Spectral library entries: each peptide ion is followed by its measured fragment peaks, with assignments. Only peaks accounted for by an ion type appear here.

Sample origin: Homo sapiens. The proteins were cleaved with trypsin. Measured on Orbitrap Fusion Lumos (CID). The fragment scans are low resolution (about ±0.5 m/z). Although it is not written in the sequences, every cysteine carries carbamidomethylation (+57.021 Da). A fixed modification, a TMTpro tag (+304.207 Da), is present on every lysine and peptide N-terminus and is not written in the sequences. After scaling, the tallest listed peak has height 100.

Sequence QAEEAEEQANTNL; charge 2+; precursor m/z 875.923
347.09:6 [y3+] 433.07:10 [b1+] 444.23:6 [y4-NH3+] 461.26:8 [y4+]
504.11:2 [b2+] 532.14:3 [y5+] 633.28:5 [b3+] 643.15:5 [y6-NH3+]
660.04:10 [y6+] 744.14:19 [b4-H2O+] 762.33:6 [b4+] 833.43:7 [b5+]
867.00:100 [prec-H2O++] 962.19:27 [b6+] 989.24:5 [y9+] 1091.41:26 [b7+]
1219.42:21 [b8+] 1220.34:2 [b8+ isotope] 1290.54:38 [b9+] 1291.73:4 [b9+ isotope]
1318.38:3 [y12+] 1404.66:12 [b10+] 1505.77:9 [b11+]
Assignment confidence: 99%

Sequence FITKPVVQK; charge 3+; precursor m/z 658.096
451.32:12 [y1+] 452.21:13 [b1+] 453.12:3 [b1+ isotope] 540.85:5 [b4-H2O++]
550.00:100 [b4++] 565.26:8 [b2+] 566.42:2 [b2+ isotope] 579.28:18 [y2+]
580.26:4 [y2+ isotope] 647.99:28 [b6++] 678.37:14 [y3+] 679.35:4 [y3+ isotope]
697.54:40 [b7++] 704.49:16 [y7++] 761.16:21 [y8++] 874.51:37 [y5+]
875.51:20 [y5+ isotope]
Assignment confidence: 99%

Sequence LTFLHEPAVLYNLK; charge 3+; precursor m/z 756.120
451.27:63 [y1+] 452.28:8 [y1+ isotope] 458.91:18 [b5++] 523.38:100 [b6++]
564.20:22 [y2+] 565.30:9 [y2+ isotope] 602.98:7 [y8-NH3++] 607.50:42 [b8++]
611.35:36 [y8++] 657.05:99 [b9++] 678.31:35 [y3+] 679.34:12 [y3+ isotope]
713.33:72 [b10++] 744.82:12 [y10++] 779.38:19 [b4+] 795.16:51 [b11++]
841.40:55 [y4+] 842.41:17 [y4+ isotope] 852.18:61 [b12++] 908.87:75 [b13++]
916.41:10 [b5+] 954.46:37 [y5+] 955.56:28 [y5+ isotope] 1045.52:29 [b6+]
1046.51:16 [b6+ isotope] 1221.65:20 [y8+]
Assignment confidence: 99%